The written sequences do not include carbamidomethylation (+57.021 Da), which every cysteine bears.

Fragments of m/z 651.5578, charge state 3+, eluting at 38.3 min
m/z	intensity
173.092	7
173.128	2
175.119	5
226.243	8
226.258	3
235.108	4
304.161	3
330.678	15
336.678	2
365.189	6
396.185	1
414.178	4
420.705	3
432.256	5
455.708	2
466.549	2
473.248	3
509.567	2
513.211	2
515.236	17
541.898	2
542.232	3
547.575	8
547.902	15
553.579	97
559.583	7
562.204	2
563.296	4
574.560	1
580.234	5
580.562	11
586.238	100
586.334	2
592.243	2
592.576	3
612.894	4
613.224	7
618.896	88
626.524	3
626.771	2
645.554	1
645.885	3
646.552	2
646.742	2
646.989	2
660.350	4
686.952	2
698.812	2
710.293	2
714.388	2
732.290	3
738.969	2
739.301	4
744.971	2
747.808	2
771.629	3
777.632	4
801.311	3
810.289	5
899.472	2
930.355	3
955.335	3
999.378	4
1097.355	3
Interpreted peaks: {"y1": 175.119, "y2": 304.161, "y3": 432.256, "y4": 563.296, "y5": 660.350, "y5 2+": 330.678, "y6 2+": 414.178, "y8 2+": 562.204, "y6-H3PO4 2+": 365.189, "y8-H3PO4 2+": 513.211, "b6-H3PO4": 732.290, "a2": 235.108, "precursor-H3PO4 3+": 618.896, "precursor-H2O 3+": 645.554, "precursor-NH3 3+": 645.885}
Potential peptides:
- DFS[+79.9663]REDS[+79.9663]ES[+79.9663]PMKER, fairly high, 85%
Elemental formula: C69H112N21O37P3S
Monoisotopic mass: 1951.6462 Da
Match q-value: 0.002
Residues the ladder does not order: D1-D6, S7-E8

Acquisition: Sample species: Arabidopsis thaliana. Experimental condition: strain: Col-0; genotype: wild type; material: root; treatment: abscisic acid (ABA); dose: 50 µM; time: 0 min; extract: phosphopeptide enrichment (HAMMOC). The proteins were cleaved with trypsin. For these measurements the instrument was Q Exactive and fragmentation was done by HCD.